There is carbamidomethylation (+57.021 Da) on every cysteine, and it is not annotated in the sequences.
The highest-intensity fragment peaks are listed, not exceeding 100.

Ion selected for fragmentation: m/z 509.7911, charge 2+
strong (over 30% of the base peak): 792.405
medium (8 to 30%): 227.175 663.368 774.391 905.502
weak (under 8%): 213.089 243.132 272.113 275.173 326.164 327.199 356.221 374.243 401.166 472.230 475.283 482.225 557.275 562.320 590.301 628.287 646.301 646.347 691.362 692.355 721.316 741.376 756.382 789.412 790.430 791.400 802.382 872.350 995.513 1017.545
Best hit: ILTDTSLQK (98%)
Theoretical neutral mass: 1017.5706 Da
Explained intensity: 65%
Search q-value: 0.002
Neutral mass: 1017.568 Da
Residues the ladder does not order: D4-T5, S6-L7, Q8-K9
Interpreted peaks:
- 227.175: b2
- 275.173: y2
- 475.283: y4
- 691.362: y6
- 774.391: y7-H2O
- 792.405: y7
- 905.502: y8

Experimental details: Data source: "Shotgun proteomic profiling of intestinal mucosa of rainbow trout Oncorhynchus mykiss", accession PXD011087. The specimen is from Oncorhynchus mykiss. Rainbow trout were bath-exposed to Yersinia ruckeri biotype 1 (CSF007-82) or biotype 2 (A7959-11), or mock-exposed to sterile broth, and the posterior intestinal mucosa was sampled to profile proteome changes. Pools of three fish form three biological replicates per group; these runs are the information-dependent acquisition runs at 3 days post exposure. Experimental condition: material: posterior intestinal mucosa; treatment: Yersinia ruckeri biotype 2 (A7959-11) bath exposure; time: 3 days post exposure; extract: FASP tryptic digest. Peptides were produced with trypsin as the protease. These spectra were measured on TripleTOF 5600.